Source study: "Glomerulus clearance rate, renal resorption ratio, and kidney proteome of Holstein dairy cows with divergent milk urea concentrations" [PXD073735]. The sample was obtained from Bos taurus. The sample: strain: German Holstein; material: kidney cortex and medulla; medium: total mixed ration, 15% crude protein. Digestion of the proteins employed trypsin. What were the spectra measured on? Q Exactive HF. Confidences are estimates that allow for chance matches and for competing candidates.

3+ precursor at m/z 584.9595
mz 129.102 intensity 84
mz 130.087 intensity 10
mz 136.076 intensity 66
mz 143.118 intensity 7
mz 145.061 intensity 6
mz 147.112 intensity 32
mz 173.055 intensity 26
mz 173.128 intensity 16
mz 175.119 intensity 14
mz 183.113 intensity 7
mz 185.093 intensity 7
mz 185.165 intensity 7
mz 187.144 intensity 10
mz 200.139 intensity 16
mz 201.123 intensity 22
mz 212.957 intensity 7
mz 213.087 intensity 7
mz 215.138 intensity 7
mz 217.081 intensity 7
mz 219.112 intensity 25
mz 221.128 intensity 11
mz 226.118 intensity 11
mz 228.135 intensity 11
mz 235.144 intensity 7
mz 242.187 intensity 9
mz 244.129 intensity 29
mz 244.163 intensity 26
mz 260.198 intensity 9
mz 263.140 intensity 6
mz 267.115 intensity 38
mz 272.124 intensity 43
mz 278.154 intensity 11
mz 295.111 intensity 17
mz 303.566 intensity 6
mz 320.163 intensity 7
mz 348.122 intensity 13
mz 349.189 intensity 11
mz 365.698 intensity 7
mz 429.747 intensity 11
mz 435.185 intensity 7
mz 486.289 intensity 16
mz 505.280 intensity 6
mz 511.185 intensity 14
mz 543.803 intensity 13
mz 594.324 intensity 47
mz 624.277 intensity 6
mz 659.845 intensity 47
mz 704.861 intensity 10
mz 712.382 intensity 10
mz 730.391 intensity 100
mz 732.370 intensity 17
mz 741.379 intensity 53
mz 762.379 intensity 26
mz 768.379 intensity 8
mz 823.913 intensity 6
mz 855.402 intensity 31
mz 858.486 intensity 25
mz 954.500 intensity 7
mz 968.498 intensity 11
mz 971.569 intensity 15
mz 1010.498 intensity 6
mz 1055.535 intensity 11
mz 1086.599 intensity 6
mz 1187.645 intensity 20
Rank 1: N(+0.98)GVYMTDIKPQGVAMK (confidence 98%)
Modifications: deamidation on N1
Chemical formula: C76H125N19O24S2
Intensity explained: 72%
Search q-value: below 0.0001
Protein: Na(+)/H(+) exchange regulatory cofactor NHE-RF3 (PDZK1, Q3T0X8)
Residues whose order the peaks leave open: N1-G2, P10-Q11, G12-V13
Peak identities: 147.112: y1, 278.154: y2, 349.189: y3, 505.280: y5, 730.391: y7, 365.698: y7++, 858.486: y8, 429.747: y8++, 971.569: y9, 486.289: y9++, 1086.599: y10, 543.803: y10++, 1187.645: y11, 594.324: y11++, 659.845: y12++, 741.379: y13++, 173.055: b2, 272.124: b3, 435.185: b4, 129.102: y1-H2O, 130.087: y1-NH3, 732.370: y13-H2O++, 145.061: a2, 244.129: a3, 217.081: internal TD, 226.118: internal PQ, 228.135: internal GVA, 235.144: internal VY-CO, 242.187: internal IK, 263.140: internal VY, 267.115: internal YM-CO, 295.111: internal YM, 320.163: internal GVY, 348.122: internal MTD, 511.185: internal YMTD, 136.076: imm. Y